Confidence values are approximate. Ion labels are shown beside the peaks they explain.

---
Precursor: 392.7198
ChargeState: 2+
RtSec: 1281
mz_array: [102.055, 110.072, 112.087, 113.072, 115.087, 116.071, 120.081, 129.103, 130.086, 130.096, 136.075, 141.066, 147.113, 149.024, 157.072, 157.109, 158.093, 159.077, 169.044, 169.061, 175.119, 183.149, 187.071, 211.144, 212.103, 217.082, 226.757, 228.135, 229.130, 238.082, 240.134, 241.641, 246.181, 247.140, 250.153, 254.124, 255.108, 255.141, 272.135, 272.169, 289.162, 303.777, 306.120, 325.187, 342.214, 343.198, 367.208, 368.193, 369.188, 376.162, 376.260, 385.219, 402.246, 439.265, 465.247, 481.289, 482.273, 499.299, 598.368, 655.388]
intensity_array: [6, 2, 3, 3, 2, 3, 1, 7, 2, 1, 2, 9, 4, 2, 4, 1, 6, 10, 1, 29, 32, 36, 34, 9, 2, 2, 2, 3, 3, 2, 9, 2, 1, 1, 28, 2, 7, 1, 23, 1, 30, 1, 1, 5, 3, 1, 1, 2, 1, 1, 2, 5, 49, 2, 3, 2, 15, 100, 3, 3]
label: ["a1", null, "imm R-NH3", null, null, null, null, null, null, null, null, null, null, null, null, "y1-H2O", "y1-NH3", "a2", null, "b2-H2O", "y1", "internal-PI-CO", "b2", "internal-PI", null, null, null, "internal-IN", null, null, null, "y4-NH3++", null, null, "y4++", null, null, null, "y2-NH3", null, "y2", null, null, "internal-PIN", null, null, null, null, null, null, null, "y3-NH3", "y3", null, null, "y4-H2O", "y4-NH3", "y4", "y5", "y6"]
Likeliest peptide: EGVPINR, 99%
PTMs: none
Calculated monoisotopic mass: 783.4239 Da
Precursor mass error: +1.5 ppm
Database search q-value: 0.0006
Measured neutral mass: 783.425 Da

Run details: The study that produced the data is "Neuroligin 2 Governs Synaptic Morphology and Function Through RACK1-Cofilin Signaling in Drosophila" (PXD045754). Species: Drosophila melanogaster. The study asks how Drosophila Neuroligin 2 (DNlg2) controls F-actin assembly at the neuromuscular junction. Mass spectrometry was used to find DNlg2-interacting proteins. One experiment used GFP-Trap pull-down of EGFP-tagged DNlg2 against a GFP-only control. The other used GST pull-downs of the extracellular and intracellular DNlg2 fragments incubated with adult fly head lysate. Peptides were generated by digestion with trypsin. MS2 spectra: HCD, acquired on Q Exactive.